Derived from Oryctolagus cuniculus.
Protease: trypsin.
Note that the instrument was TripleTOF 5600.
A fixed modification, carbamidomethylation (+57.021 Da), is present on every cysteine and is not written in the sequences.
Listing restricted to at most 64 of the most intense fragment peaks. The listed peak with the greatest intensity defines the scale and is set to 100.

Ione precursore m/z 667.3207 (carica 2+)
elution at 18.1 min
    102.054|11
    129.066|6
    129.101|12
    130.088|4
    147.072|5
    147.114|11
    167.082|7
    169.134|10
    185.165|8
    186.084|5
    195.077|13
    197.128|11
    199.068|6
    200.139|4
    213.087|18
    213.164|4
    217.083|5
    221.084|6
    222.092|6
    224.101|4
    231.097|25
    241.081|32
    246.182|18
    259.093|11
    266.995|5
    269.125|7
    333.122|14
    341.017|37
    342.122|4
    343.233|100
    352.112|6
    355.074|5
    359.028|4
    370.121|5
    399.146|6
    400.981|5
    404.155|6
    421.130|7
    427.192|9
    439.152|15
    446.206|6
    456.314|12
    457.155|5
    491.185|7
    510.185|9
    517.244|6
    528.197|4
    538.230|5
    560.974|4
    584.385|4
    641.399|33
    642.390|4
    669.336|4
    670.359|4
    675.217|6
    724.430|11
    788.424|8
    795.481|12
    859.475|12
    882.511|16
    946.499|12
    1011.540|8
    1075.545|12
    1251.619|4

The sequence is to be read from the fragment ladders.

The neutral mass of the precursor (m/z 667.3207, 2+) is 1332.627 Da.

y ions read from the C-terminal end; the starting point is water plus a proton (19.018):
y1 147.114: +128.096 = K
y2 246.182: +99.068 = V
y3 343.233: +97.051 = P
y4 456.314: +113.081 = L/I
y5 584.385: +128.071 = Q
y6 641.399: +57.014 = G
y7 788.424: +147.025 = M(+15.99)
y8 859.475: +71.051 = A
y9 946.499: +87.024 = S
y10 1075.545: +129.046 = E
Last y ion to MH+: 258.09 = possibly E + E

Reading, N- to C-terminus: <gap 258.09>ESAM(+15.99)GQLPVK (unresolved stretches are given as masses). Mass does not tell L from I, so L stands for either.

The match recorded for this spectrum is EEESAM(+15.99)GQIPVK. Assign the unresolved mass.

EE weighs 258.085, for the gap of 258.09.
The peptide's calculated mass is 1332.623 Da.

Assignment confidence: 99%
Peak identities:
- 102.054: a1
- 129.101: y1-H2O
- 130.088: y1-NH3
- 147.114: y1
- 169.134: int(PV-CO)
- 197.128: int(PV)
- 217.083: int(ES)
- 231.097: a2
- 241.081: b2-H2O
- 246.182: y2
- 259.093: b2
- 333.122: int(M(+15.99)GQ)
- 343.233: y3
- 370.121: b3-H2O
- 446.206: int(M(+15.99)GQI)
- 456.314: y4
- 457.155: b4-H2O
- 528.197: b5-H2O
- 584.385: y5
- 641.399: y6
- 675.217: b6-H2O
- 788.424: y7
- 859.475: y8
- 882.511: y9-CH4SO
- 946.499: y9
- 1075.545: y10